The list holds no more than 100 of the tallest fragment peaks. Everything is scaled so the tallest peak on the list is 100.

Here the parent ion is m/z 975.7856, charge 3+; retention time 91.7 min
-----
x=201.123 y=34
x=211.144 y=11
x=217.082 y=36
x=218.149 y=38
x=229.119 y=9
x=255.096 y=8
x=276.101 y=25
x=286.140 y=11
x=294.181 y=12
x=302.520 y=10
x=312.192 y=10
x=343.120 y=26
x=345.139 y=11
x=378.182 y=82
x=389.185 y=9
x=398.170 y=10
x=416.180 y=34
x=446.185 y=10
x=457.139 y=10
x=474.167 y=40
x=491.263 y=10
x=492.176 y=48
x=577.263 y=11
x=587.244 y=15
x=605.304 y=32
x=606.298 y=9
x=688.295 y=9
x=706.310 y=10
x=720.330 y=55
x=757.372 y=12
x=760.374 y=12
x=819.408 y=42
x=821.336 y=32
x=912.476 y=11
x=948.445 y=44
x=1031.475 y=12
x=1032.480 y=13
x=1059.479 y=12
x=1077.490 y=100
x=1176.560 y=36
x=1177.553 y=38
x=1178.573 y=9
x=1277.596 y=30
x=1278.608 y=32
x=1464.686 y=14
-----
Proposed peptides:
* SESGMITDPITTTQDATVEEVDNLC[+57.0215]AK, firm
Modified residues: carbamidomethylation on C25 | Calculated mass: 2924.3267 Da | Precursor mass error: +2.8 ppm | Explained intensity: 87% | Bond coverage: 15 of 26 | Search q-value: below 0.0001 | Source protein: IMP dehydrogenase (guaB, A0ACD4B9H0) | Position in protein: 92-118 | Measured neutral mass: 2924.335 Da | Residues the ladder does not order: S1-E2, S3-M5, I6-T7, P9-I10, T11-A16, A26-K27
Interpreted peaks: y2-NH3 at 201.123, int(PI) at 211.144, b2 at 217.082, y2 at 218.149, int(VE) at 229.119, int(SGM) at 276.101, int(PIT-H2O) at 294.181, int(PIT) at 312.192, b4-H2O at 343.120, int(TQD) at 345.139, y3 at 378.182, int(SGMI) at 389.185, int(TQDA) at 416.180, b5-H2O at 474.167, y4 at 491.263, b5 at 492.176, b6-H2O at 587.244, y5 at 605.304, b7-H2O at 688.295, b7 at 706.310, y6 at 720.330, y7 at 819.408, b8 at 821.336, y8 at 948.445, b10 at 1031.475, b10 M+1 at 1032.480, y9-H2O at 1059.479, y9 at 1077.490, y10 at 1176.560, y10 M+1 at 1177.553, y11 at 1277.596, y11 M+1 at 1278.608

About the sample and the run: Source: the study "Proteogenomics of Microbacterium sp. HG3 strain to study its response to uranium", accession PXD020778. Material from Microbacterium sp. was analysed. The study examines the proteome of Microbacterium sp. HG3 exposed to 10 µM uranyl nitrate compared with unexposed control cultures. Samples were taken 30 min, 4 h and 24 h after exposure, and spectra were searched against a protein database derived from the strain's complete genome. Recorded for this sample: strain: HG3. The proteins were cleaved with trypsin. The mass spectrometer used for acquisition was Q Exactive HF.